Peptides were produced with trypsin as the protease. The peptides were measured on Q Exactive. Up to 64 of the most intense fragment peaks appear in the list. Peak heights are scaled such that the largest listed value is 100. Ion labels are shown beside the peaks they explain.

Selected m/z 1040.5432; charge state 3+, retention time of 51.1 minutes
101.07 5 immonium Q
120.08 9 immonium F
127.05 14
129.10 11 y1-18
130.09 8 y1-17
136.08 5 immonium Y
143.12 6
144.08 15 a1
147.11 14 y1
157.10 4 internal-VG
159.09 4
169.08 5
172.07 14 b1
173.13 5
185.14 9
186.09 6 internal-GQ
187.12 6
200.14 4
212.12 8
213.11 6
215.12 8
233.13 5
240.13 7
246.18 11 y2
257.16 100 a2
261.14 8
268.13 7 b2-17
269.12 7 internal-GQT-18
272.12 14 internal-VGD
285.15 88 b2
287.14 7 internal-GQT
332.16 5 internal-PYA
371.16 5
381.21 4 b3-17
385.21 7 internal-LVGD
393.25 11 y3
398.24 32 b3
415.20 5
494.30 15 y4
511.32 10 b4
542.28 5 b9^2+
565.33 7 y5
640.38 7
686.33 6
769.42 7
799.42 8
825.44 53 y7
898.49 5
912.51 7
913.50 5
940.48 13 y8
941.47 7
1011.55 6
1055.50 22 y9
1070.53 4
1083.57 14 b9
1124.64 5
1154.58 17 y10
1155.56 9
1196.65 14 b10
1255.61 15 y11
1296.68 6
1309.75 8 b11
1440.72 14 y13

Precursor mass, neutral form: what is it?
Neutral mass = 3 × (m/z − 1.00728) = 3118.608 Da.

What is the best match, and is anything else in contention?
[+57.0215]-NIILEEGKEILVGDVGQTVDDPYATFVK, probable, 90%

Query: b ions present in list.
b1, b2, b3, b4, b9, b10 and b11.